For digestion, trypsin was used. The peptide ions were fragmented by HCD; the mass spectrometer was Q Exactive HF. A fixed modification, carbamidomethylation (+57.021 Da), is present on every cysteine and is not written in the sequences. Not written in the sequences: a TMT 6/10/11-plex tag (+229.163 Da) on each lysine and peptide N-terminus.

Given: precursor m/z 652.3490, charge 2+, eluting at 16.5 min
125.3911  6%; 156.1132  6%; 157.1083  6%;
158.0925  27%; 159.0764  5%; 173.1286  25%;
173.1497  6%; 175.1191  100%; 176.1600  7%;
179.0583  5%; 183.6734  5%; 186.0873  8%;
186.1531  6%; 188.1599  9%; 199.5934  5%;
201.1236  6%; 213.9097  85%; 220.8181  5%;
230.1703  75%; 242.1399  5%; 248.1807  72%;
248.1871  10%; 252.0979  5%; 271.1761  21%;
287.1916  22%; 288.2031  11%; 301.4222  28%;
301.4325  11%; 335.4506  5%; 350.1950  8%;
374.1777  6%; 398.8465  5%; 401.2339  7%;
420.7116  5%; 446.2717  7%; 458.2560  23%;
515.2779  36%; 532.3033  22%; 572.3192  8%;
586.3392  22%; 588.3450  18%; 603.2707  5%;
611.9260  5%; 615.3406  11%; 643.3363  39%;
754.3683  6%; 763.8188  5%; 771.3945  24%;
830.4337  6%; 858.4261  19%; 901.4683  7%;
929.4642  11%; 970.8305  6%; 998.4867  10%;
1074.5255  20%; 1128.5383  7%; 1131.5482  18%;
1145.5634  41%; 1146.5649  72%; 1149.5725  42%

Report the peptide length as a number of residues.
12 residues in total.

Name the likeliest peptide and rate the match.
#1 GGGGGQQSASLR (high, 99%)

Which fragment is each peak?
{"y(1)": 175.1191, "cleaved tag": 230.1703, "b(6)": 643.3363, "b(5)": 515.2779, "y(1)-NH3": 158.0925, "b(7)": 771.3945, "b(4)": 458.2560, "b(1)": 287.1916, "y(2)-NH3": 271.1761, "b(8)": 858.4261, "y(2)": 288.2031, "a(6)": 615.3406, "b(9)": 929.4642, "b(10)-H2O": 998.4867, "b(3)": 401.2339, "y(4)": 446.2717, "a(9)": 901.4683, "a(8)": 830.4337, "b(7)-NH3": 754.3683, "y(1)-H2O": 157.1083}